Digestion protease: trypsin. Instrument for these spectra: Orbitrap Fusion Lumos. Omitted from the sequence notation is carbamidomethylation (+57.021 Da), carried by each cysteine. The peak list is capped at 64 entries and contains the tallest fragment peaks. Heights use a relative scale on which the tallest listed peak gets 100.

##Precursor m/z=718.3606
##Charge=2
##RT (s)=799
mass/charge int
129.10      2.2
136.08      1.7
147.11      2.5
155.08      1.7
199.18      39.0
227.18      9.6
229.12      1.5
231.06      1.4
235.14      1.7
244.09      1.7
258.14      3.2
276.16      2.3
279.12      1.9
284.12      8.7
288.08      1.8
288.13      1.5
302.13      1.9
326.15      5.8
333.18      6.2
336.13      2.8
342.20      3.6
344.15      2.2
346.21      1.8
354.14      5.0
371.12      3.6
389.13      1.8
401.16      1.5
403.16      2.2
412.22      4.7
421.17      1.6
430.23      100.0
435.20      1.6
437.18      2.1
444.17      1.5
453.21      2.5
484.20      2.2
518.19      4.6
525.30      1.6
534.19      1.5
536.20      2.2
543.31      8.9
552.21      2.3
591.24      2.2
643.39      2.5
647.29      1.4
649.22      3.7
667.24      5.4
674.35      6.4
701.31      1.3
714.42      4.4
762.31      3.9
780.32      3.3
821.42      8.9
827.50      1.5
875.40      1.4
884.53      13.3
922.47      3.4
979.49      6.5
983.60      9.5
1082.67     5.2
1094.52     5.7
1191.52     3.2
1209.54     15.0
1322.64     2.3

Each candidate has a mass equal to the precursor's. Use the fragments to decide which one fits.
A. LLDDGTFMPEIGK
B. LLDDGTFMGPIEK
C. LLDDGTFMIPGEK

C, that is, LLDDGTFMIPGEK. In terms of matched b and y ions, the counts are 11 for A, 12 for B and 14 for C.

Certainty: confident
Annotated peaks:
147.11: y1
276.16: y2
333.18: y3
430.23: y4
543.31: y5
674.35: y6
821.42: y7
922.47: y8
979.49: y9
1094.52: y10
1209.54: y11
1322.64: y12
227.18: b2
342.20: b3
129.10: y1-H2O
258.14: y2-H2O
412.22: y4-H2O
525.30: y5-H2O
1191.52: y11-H2O
875.40: b8-H2O
199.18: a2
155.08: internal-PG
229.12: internal-LD
231.06: internal-DD
279.12: internal-FM
284.12: internal-PGE
288.08: internal-DDG
344.15: internal-LDD
389.13: internal-DDGT
401.16: internal-LDDG
421.17: internal-DGTF
437.18: internal-GTFM